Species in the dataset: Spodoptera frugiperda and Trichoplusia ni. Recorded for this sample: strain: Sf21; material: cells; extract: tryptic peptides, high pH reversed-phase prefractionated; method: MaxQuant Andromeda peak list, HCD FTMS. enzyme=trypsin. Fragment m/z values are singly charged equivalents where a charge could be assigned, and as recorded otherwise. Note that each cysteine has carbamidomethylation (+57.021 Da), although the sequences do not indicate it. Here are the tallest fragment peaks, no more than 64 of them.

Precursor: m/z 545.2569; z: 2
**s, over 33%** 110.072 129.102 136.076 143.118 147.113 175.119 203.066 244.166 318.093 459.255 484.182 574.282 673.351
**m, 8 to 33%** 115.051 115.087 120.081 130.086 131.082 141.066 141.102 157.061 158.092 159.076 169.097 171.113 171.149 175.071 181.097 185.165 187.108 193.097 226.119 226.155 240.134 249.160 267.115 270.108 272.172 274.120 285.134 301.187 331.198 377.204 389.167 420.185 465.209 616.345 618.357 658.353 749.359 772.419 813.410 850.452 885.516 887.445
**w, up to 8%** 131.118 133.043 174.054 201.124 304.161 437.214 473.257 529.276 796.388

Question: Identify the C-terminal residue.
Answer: K, that is, lysine.

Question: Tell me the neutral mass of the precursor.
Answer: In daltons, 1088.499, from (m/z − 1.00728) × 2.

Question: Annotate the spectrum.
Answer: b3 at 318.093, y7 at 673.351, y1-H2O at 129.102, b2 at 203.066, y2 at 244.166, y6 at 574.282, y1 at 147.113, y5 at 459.255, y3 at 301.187, y9 at 887.445, y1-NH3 at 130.086, a2 at 175.071, y2-H2O at 226.155, y8 at 772.419

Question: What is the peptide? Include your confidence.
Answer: SDDVVDGTGPK
Match confidence: confident
Next best: nothing close